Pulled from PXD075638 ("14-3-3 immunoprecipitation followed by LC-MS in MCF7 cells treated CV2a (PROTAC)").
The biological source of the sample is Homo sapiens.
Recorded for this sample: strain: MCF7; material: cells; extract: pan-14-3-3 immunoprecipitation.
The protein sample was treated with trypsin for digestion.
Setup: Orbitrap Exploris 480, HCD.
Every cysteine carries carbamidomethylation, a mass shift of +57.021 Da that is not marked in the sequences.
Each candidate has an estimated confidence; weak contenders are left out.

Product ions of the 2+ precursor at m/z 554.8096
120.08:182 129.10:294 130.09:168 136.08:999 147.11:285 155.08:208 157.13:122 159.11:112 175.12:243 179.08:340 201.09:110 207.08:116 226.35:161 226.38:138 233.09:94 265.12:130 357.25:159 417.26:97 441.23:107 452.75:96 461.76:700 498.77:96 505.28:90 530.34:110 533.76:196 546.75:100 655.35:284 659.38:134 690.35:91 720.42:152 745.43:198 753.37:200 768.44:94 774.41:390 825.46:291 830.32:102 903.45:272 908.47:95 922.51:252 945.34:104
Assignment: VSPGLTIHER - 99%
Modifications: none | Molecular formula: C48H81N15O15 | Backbone bonds with an ion: 7 of 9 | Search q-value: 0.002 | Protein's organism: Homo sapiens | Observed mass: 1107.605 Da
Annotation:
m/z 175.12: y1
m/z 441.23: y3
m/z 655.35: y5
m/z 768.44: y6
m/z 825.46: y7
m/z 922.51: y8
m/z 461.76: y8(2+)
m/z 505.28: y9(2+)
m/z 159.11: a2